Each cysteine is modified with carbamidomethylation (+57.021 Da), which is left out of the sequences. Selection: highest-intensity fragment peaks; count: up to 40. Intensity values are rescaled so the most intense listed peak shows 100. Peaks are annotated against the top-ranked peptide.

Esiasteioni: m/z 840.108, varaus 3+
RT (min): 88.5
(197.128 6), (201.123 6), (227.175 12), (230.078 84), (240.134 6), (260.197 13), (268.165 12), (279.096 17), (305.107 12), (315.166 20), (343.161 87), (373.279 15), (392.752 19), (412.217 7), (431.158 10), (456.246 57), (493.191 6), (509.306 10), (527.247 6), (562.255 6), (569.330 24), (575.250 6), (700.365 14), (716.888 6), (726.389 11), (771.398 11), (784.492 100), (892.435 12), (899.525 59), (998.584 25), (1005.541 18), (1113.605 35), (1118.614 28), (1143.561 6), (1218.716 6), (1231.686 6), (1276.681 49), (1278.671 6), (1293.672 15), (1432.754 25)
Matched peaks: 260.197 [y(2)]; 373.279 [y(3)]; 784.492 [y(7)]; 392.752 [y(7)^2]; 899.525 [y(8)]; 998.584 [y(9)]; 1113.605 [y(10)]; 1276.681 [y(11)]; 1432.754 [y(13)]; 716.888 [y(13)^2]; 230.078 [b(2)]; 343.161 [b(3)]; 456.246 [b(4)]; 569.330 [b(5)]; 700.365 [b(6)]; 771.398 [b(7)]; 1143.561 [b(11)]; 315.166 [a(3)]; 227.175 [internal IL]; 279.096 [internal YD]; 412.217 [internal PSQV]; 493.191 [internal YDVD]
Top hit: DNILIMASEVGVYDVDPSQVILK (prob. 99%)
Modifications: none | Bonds covered: 15 of 22 | Protein's organism: Psylliodes chrysocephalus | Precursor neutral mass: 2517.302 Da | Order taken from the database: D1-N2, S8-V10, P17-V20, L22-K23

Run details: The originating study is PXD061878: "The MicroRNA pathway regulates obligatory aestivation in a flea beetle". Species: Psylliodes chrysocephalus. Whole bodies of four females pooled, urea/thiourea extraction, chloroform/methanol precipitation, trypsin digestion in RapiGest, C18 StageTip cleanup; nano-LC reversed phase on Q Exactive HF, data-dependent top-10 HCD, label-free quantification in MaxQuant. Conditions of this sample: material: whole body, adult females (pool of 4). Enzyme: trypsin. The method of fragmentation was HCD.